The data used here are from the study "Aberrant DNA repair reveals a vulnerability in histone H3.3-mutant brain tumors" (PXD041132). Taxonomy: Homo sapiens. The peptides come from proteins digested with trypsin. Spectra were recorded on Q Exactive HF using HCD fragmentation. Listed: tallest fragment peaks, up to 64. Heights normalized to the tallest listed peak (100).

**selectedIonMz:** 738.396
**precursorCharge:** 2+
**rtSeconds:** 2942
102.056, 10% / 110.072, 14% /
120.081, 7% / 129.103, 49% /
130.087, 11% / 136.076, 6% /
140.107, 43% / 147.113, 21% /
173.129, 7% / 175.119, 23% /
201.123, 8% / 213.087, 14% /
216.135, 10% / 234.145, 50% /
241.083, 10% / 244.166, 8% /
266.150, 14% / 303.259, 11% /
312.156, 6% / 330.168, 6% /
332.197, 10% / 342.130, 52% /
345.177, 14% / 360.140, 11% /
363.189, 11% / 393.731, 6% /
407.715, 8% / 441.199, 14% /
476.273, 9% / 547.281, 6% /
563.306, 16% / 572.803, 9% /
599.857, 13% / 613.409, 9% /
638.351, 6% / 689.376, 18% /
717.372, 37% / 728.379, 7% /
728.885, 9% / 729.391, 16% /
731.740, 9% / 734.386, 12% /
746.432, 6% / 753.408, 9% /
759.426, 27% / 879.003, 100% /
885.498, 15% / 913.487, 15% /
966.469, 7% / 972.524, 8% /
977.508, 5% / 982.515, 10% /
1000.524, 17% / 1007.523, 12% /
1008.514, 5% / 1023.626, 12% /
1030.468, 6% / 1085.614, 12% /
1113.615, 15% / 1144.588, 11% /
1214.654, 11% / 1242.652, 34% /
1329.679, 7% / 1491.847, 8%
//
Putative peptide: AERFNVPVSLESK (99%)
Modified residues: none | Explained intensity: 48% | From protein: SAP domain-containing ribonucleoprotein (SARNP, P82979) | Protein positions: 107-119 | Protein's organism: Homo sapiens | Precursor neutral mass: 1474.777 Da | Order not shown by the fragments: A1-V6
Ions assigned: imm E at 102.056, imm F at 120.081, y1-H2O at 129.103, y1-NH3 at 130.087, y1 at 147.113, y2-H2O at 216.135, y2 at 234.145, internal SLE-H2O at 312.156, internal SLE at 330.168, y3-H2O at 345.177, y3 at 363.189, b7++ at 407.715, y4 at 476.273, y5 at 563.306, a6 at 689.376, b6 at 717.372, precursor-H2O++ at 729.391, y7 at 759.426, a8 at 885.498, b8 at 913.487, a9 at 972.524, b9-H2O at 982.515, b9 at 1000.524, a10 at 1085.614, b10 at 1113.615, a11 at 1214.654, b11 at 1242.652, b12 at 1329.679